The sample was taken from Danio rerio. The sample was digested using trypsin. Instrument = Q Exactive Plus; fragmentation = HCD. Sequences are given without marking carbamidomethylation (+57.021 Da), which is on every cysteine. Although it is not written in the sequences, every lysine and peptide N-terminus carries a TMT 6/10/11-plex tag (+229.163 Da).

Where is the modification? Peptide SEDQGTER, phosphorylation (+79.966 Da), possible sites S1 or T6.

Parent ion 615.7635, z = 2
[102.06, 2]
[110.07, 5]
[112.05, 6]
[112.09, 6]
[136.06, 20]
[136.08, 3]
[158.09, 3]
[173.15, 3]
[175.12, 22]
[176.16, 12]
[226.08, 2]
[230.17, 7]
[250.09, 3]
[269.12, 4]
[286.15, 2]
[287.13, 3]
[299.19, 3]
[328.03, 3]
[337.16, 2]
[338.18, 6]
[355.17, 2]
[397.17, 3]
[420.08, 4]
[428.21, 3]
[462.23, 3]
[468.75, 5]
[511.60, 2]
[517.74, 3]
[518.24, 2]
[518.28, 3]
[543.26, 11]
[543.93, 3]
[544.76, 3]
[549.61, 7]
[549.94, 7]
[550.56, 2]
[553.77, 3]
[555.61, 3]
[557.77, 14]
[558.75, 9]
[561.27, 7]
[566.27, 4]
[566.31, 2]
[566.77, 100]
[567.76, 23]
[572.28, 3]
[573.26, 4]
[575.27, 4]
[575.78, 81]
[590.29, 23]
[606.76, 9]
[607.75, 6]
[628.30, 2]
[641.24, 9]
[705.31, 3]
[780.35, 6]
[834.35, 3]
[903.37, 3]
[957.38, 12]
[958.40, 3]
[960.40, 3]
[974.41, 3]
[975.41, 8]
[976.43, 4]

Position of the modification: S1. Written out: S[+79.9663]EDQGTER. The site that agrees with y5 at 590.29, b3 at 641.24 and y6 at 705.31 is S1 and not T6.

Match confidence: 0.99
Labelled peaks: 175.12 (y1), 462.23 (y4), 590.29 (y5), 705.31 (y6), 834.35 (y7), 397.17 (b1), 641.24 (b3), 158.09 (y1-NH3), 286.15 (y2-H2O), 287.13 (y2-NH3), 572.28 (y5-H2O), 573.26 (y5-NH3), 543.26 (b3-H3PO4), 566.77 (parent-H3PO4++), 606.76 (parent-H2O++), 102.06 (E immonium), 112.09 (R-NH3 immonium), 230.17 (intact tag)